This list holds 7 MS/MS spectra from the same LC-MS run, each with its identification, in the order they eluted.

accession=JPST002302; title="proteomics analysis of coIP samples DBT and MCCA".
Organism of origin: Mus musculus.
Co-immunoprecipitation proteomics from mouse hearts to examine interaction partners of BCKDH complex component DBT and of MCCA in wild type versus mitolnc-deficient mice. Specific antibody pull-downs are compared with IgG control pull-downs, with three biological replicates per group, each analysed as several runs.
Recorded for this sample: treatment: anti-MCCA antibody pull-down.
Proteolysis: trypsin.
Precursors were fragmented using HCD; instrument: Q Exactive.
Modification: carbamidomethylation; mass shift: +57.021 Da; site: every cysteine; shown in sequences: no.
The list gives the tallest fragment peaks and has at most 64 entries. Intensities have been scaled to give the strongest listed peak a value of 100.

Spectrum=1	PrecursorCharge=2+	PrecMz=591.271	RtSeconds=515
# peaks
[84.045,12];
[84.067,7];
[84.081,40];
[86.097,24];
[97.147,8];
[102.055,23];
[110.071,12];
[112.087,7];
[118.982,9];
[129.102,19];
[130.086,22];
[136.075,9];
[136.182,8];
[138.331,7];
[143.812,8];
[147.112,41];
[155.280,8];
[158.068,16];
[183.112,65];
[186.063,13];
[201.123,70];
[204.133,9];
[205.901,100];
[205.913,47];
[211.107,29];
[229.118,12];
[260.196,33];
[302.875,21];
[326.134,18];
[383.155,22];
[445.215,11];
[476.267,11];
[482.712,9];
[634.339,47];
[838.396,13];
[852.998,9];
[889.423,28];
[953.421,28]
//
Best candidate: EVDGM(+15.99)GTSEIK - 99%
Modifications: oxidation on M5; Formula: C47H80N12O21S; Backbone bonds with an ion: 6 of 10; Organism: Mus musculus
Annotated peaks: 84.05 -> immonium E-H2O, 84.08 -> immonium K-NH3, 86.10 -> immonium L/I, 102.06 -> a1+, 129.10 -> y1-H2O+, 130.09 -> y1-NH3+, 147.11 -> y1+, 201.12 -> a2+, 211.11 -> b2-H2O+, 229.12 -> b2+, 260.20 -> y2+, 326.13 -> b3-H2O+, 383.16 -> b4-H2O+, 476.27 -> y4+, 634.34 -> y6+, 838.40 -> y8+, 889.42 -> y9-CH4SO+, 953.42 -> y9+

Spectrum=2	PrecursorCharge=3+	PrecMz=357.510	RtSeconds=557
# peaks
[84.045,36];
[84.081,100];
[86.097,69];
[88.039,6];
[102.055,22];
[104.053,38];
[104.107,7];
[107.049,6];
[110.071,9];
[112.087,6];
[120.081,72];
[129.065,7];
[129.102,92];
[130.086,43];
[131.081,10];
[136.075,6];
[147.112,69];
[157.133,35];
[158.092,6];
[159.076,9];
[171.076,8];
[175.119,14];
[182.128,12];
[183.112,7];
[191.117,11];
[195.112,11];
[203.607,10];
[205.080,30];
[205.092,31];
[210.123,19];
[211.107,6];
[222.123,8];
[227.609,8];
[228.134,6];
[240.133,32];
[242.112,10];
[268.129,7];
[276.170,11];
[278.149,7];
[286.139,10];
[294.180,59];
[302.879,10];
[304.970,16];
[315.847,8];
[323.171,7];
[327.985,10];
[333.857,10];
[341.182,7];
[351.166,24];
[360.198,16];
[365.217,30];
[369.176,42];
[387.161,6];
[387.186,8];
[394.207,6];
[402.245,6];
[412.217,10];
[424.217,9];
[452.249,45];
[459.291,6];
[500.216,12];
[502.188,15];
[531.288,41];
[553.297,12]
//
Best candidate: EKEMTSAFK - 99%
Modifications: none; Formula: C46H75N11O16S; Backbone bonds with an ion: 6 of 8; Organism: Mus musculus
Annotated peaks: 84.05 -> immonium E-H2O, 84.08 -> immonium K-NH3, 102.06 -> a1+, 104.05 -> immonium M, 120.08 -> immonium F, 129.10 -> y1-H2O+, 130.09 -> y1-NH3+, 147.11 -> y1+, 183.11 -> y3++, 240.13 -> b2-H2O+, 276.17 -> y2-H2O+, 294.18 -> y2+, 365.22 -> y3+, 369.18 -> b3-H2O+, 387.19 -> b3+, 452.25 -> y4+, 500.22 -> b4-H2O+, 553.30 -> y5+

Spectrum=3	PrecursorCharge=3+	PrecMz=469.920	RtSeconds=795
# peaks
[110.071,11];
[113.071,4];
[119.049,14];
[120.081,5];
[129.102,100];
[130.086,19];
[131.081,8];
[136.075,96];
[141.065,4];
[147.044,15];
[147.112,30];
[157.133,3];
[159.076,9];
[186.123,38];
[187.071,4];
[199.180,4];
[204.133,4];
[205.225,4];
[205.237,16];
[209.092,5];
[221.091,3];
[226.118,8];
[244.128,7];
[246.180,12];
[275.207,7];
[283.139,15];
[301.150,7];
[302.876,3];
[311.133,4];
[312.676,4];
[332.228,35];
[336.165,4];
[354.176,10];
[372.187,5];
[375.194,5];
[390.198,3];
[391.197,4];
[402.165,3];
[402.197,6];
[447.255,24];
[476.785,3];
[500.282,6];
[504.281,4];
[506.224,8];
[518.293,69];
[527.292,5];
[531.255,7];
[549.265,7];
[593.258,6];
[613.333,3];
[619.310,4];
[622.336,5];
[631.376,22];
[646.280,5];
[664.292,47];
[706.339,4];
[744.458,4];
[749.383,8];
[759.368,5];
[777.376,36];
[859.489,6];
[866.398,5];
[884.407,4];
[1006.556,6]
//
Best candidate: ASDKFDIIADGKK - 99%
Modifications: none; Formula: C62H102N16O21; Backbone bonds with an ion: 10 of 12; Organism: Mus musculus
Annotated peaks: 120.08 -> immonium F, 129.10 -> y1-H2O+, 130.09 -> y1-NH3+, 131.08 -> a2+, 141.07 -> b2-H2O+, 147.11 -> y1+, 159.08 -> b2+, 186.12 -> int(GK), 187.07 -> int(AD), 244.13 -> int(DK), 275.21 -> y2+, 301.15 -> int(DGK), 332.23 -> y3+, 372.19 -> int(ADGK), 391.20 -> int(DKF), 402.20 -> b4+, 447.26 -> y4+, 500.28 -> y5-H2O+, 504.28 -> int(KFDI), 506.22 -> int(DKFD), 518.29 -> y5+, 531.26 -> b5-H2O+, 549.27 -> b5+, 631.38 -> y6+, 646.28 -> b6-H2O+, 664.29 -> b6+, 744.46 -> y7+, 749.38 -> a7+, 759.37 -> b7-H2O+, 777.38 -> b7+, 859.49 -> y8+, 1006.56 -> y9+

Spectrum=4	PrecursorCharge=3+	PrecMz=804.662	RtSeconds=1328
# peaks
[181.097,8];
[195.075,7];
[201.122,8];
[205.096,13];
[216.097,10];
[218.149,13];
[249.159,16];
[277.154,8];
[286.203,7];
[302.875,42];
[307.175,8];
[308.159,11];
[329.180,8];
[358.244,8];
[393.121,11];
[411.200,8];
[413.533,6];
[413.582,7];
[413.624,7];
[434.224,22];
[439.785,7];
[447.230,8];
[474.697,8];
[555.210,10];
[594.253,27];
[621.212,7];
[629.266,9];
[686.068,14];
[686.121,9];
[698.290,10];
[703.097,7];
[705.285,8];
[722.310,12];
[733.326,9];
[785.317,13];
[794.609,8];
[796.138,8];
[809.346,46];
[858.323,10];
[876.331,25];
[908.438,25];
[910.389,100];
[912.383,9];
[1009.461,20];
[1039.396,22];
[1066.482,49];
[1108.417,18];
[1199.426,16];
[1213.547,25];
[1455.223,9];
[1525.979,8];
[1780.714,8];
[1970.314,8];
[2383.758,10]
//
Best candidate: NPLGCSSCYCFGVTSQCSEAK - 99%
Modifications: only the fixed ones; Formula: C97H150N28O36S4; Backbone bonds with an ion: 12 of 20; Organism: Mus musculus
Annotated peaks: 195.08 -> b2-NH3+, 201.12 -> y2-NH3+, 205.10 -> int(FG), 216.10 -> int(SQ), 218.15 -> y2+, 307.18 -> b3-H2O+, 308.16 -> b3-NH3+, 329.18 -> y3-H2O+, 434.22 -> y4+, 594.25 -> y5+, 629.27 -> b6+, 698.29 -> b7-H2O+, 705.29 -> y6-NH3+, 722.31 -> y6+, 809.35 -> y7+, 858.32 -> b8-H2O+, 876.33 -> b8+, 910.39 -> y8+, 1009.46 -> y9+, 1039.40 -> b9+, 1066.48 -> y10+, 1199.43 -> b10+, 1213.55 -> y11+

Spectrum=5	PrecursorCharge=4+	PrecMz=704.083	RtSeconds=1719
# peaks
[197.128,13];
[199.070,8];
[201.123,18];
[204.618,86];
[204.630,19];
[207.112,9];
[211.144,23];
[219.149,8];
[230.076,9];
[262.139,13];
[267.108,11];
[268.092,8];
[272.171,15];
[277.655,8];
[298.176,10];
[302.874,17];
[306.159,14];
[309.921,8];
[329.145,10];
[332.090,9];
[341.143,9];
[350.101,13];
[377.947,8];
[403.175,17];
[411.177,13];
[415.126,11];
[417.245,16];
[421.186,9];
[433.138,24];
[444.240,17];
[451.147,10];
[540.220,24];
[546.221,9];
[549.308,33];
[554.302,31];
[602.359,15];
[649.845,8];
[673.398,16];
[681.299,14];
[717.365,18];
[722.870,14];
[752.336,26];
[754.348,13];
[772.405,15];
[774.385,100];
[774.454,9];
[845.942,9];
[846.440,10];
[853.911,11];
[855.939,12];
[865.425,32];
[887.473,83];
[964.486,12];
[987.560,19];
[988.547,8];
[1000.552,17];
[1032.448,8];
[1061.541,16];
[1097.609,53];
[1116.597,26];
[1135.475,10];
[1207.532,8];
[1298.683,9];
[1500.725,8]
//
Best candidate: DSM(+15.99)TISWHEPLSDGGSPILGYHIER - 99%
Modifications: oxidation on M3; Formula: C123H185N33O41S; Backbone bonds with an ion: 12 of 24; Organism: Mus musculus
Annotated peaks: 201.12 -> int(IS), 211.14 -> int(PL), 230.08 -> int(DGG), 267.11 -> int(HE), 277.66 -> y4++, 298.18 -> int(PLS), 332.09 -> b3-H2O+, 350.10 -> b3+, 411.18 -> int(SWH), 417.25 -> y3+, 433.14 -> b4-H2O+, 444.24 -> y7++, 451.15 -> b4+, 540.22 -> int(SWHE), 546.22 -> b5-H2O+, 549.31 -> y9++, 554.30 -> y4+, 649.85 -> y12++, 717.37 -> y5+, 774.39 -> y6+, 855.94 -> y16++, 887.47 -> y7+, 1000.55 -> y8+, 1097.61 -> y9+, 1298.68 -> y12+, 1500.73 -> y14+

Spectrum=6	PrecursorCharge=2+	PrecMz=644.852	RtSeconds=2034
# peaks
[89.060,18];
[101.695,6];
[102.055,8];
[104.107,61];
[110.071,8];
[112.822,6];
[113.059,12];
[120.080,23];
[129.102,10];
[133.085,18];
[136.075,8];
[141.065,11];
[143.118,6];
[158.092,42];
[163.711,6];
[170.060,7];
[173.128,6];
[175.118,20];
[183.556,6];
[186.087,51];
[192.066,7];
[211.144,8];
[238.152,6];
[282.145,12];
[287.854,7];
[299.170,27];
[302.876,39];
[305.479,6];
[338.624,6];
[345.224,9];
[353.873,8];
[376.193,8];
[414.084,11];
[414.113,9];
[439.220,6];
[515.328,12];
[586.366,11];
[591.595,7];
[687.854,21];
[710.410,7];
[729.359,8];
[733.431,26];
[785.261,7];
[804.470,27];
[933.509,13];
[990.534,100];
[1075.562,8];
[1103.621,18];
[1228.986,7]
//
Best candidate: NAIGEAFAAVGLR - 99%
Modifications: none; Formula: C57H93N17O17; Backbone bonds with an ion: 9 of 12; Organism: Mus musculus
Annotated peaks: 102.06 -> immonium E, 120.08 -> immonium F, 158.09 -> a2+, 175.12 -> y1+, 186.09 -> b2+, 282.15 -> b3-NH3+, 299.17 -> b3+, 345.22 -> y3+, 515.33 -> y5+, 586.37 -> y6+, 733.43 -> y7+, 804.47 -> y8+, 933.51 -> y9+, 990.53 -> y10+, 1103.62 -> y11+

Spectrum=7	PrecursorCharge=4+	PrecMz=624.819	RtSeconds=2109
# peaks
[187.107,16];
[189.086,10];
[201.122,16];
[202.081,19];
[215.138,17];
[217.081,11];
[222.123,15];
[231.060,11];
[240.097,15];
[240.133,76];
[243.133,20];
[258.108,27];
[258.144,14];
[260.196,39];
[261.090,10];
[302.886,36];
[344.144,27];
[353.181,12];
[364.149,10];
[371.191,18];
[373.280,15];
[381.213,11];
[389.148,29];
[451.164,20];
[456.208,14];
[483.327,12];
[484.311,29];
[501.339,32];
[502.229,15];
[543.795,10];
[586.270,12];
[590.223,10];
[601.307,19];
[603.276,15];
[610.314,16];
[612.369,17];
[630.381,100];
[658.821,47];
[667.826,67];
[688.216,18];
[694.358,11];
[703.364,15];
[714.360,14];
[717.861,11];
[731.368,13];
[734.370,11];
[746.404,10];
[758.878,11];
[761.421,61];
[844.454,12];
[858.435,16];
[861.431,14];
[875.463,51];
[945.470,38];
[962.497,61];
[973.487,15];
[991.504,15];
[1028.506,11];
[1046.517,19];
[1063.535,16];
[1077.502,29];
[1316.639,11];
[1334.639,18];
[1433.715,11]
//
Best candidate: EKSEFKLELDDVTSNMEQIIK - 99%
Modifications: none; Formula: C108H178N26O39S; Backbone bonds with an ion: 12 of 20
Annotated peaks: 189.09 -> int(TS), 201.12 -> int(VT), 202.08 -> int(SN), 215.14 -> int(LE-CO), 217.08 -> int(SE), 231.06 -> int(DD), 240.10 -> int(EQ-H2O), 240.13 -> b2-H2O+, 243.13 -> int(LE), 258.11 -> int(EQ), 258.14 -> b2+, 260.20 -> y2+, 261.09 -> int(ME), 344.14 -> int(LDD), 353.18 -> int(EQI-H2O), 364.15 -> int(SEF), 371.19 -> int(EQI), 373.28 -> y3+, 381.21 -> y6++, 389.15 -> int(MEQ), 456.21 -> b4-H2O+, 483.33 -> y4-H2O+, 484.31 -> y4-NH3+, 501.34 -> y4+, 502.23 -> int(MEQI), 543.80 -> b9-H2O++, 601.31 -> b10-H2O++, 603.28 -> b5-H2O+, 610.31 -> b10++, 612.37 -> y5-H2O+, 630.38 -> y5+, 658.82 -> b11-H2O++, 667.83 -> b11++, 731.37 -> b6-H2O+, 758.88 -> b13-H2O++, 761.42 -> y6+, 844.45 -> b7-H2O+, 858.44 -> y7-NH3+, 875.46 -> y7+, 945.47 -> y8-NH3+, 962.50 -> y8+, 991.50 -> b8+, 1046.52 -> y9-NH3+, 1063.54 -> y9+, 1316.64 -> b11-H2O+, 1334.64 -> b11+, 1433.72 -> b12+